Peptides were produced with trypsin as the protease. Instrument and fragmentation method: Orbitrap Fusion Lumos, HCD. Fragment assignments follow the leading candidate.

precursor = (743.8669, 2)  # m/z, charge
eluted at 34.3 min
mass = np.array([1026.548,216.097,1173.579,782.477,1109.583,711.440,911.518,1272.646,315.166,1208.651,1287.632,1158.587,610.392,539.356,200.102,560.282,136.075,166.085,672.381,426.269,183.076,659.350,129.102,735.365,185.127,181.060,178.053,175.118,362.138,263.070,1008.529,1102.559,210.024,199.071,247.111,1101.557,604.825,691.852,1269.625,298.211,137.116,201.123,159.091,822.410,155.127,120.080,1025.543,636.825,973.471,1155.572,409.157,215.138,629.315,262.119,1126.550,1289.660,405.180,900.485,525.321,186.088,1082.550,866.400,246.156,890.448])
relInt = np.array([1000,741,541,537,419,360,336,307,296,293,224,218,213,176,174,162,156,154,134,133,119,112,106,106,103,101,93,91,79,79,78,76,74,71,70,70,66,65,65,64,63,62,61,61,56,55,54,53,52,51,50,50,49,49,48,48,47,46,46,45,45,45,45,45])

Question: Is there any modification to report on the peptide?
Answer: Yes, this peptide has a heavy SILAC label on K14.

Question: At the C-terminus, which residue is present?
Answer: Lysine, i.e. K.

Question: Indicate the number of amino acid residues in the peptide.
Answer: Peptide length = 14 residues.

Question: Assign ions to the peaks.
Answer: y1 (155.13) | y4 (525.32) | y5 (672.38) | y7 (900.49) | y10 (1101.56) | y11 (1158.59) | y12 (1287.63) | b2 (200.10) | y1-H2O (137.12) | y9-H2O (1026.55) | y12-H2O (1269.63) | b2-NH3 (183.08) | p-NH3^2 (735.37) | int. FQE (405.18) | imm. F (120.08) | y10+i (1102.56)

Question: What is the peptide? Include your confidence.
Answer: AQEGGGSEVFQELK(+8.01) (confidence 99%)

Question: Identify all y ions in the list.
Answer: y1, y4, y5, y7, y10, y11 and y12.

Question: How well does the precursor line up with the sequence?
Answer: Error in ppm: +0.1 (calculated m/z 743.8668).

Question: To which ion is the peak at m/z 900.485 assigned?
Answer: m/z 900.485 corresponds to y7, i.e. the last 7 residues (EVFQELK), charge 1+.

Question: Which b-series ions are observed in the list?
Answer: b2.